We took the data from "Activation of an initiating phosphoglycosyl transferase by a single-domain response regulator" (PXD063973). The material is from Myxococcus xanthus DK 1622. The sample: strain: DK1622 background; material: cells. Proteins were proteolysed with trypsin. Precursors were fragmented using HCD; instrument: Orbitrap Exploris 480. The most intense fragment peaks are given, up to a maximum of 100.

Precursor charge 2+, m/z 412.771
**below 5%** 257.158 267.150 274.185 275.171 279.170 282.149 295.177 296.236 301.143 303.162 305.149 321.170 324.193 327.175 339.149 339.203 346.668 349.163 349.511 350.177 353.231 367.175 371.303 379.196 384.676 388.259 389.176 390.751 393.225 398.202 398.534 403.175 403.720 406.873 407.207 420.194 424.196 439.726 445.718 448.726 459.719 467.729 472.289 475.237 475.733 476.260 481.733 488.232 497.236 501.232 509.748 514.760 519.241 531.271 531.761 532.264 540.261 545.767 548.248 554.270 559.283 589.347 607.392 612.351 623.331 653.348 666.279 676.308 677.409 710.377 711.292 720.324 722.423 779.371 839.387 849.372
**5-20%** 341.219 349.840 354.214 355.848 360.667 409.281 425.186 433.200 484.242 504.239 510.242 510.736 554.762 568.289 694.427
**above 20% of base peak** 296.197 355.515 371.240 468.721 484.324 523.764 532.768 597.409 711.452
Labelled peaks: 274.185 -> y(2) +VR, 371.240 -> y(3) +P, 484.324 -> y(4) +L, 597.409 -> y(5) +L, 711.452 -> y(6) +N, 341.219 -> b(3) +INL, 257.158 -> y(2)-NH3, 353.231 -> y(3)-H2O, 354.214 -> y(3)-NH3, 694.427 -> y(6)-NH3, 324.193 -> b(3)-NH3
Call: INLLPVR, 99%
Modifications: none; Formula: C38H69N11O9; Cleavages seen: 5 of 6; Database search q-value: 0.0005; Protein match: PilN (pilN, Q306N5); Organism: Myxococcus xanthus; Observed mass: 823.527 Da